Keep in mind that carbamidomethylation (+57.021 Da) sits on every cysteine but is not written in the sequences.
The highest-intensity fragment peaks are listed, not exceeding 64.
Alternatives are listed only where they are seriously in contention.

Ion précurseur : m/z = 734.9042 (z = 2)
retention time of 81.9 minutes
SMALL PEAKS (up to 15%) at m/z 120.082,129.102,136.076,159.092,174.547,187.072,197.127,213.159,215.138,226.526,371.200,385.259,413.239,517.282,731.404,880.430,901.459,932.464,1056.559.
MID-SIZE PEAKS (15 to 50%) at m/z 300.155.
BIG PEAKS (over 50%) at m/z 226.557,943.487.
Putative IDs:
- GELLIPDLGADVTR - fairly high
Calculated mass: 1467.7933 Da
Mass error: +0.4 ppm
From protein: Isomerase YbhE (FOMPIDRAFT_1118290, S8EC37)
Protein positions: 153-166
Observed mass: 1467.794 Da
Fragment assignments: 187.072 is b2 | 300.155 is b3 | 413.239 is b4 | 731.404 is y7 | 943.487 is y9 | 1056.559 is y10

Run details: This sample is of Fomitopsis pinicola origin. Proteins were digested with trypsin. Instrument of acquisition: Orbitrap Exploris 480.